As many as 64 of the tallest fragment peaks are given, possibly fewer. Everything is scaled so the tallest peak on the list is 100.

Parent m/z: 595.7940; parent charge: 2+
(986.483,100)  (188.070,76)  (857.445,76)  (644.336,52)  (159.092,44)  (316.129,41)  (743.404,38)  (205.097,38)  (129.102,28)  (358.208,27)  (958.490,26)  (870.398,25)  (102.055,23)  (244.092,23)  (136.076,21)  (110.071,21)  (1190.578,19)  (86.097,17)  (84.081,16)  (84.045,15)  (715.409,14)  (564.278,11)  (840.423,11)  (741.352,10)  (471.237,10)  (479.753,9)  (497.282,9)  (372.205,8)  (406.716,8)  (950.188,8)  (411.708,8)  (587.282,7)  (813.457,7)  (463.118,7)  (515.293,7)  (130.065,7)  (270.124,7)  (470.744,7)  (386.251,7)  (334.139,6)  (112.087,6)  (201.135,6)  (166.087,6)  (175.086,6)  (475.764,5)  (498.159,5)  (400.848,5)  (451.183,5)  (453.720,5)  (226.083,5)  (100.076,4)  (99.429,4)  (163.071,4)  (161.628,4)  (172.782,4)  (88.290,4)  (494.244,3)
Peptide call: RTKEEVNEW (confident)
Modified residues: none
Monoisotopic mass: 1189.5728 Da
Mass error: +0.6 ppm
Matched intensity: 61%
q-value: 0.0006
Source protein: mRNA turnover protein 4 homolog (MRTO4, Q9UKD2)
Species: Homo sapiens
Measured neutral mass: 1189.573 Da
Residues the ladder does not order: R1-K3
Annotation:
- 986.483: b(8)
- 857.445: b(7)
- 644.336: b(5)
- 159.092: imm. W
- 316.129: y(2)-H2O
- 743.404: b(6)
- 205.097: y(1)
- 958.490: a(8)
- 102.055: imm. E
- 244.092: NE internal
- 1190.578: precursor
- 84.081: imm. K-NH3
- 84.045: imm. E-H2O
- 715.409: a(6)
- 840.423: b(7)-NH3
- 497.282: b(4)-H2O
- 372.205: b(6)^2+
- 587.282: precursor-NH3^2+
- 515.293: b(4)
- 386.251: b(3)
- 334.139: y(2)
- 112.087: imm. R-NH3
- 226.083: NE-H2O internal

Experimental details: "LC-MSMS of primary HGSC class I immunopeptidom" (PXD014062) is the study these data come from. The biological source of the sample is Homo sapiens. Sample details: material: ovarian tumor tissue; clinical group: high-grade serous ovarian carcinoma; extract: MHC class I immunoprecipitated peptides (W6/32). Which protease was used? None; the peptides were measured undigested. Measurements were performed with Q Exactive HF as the instrument.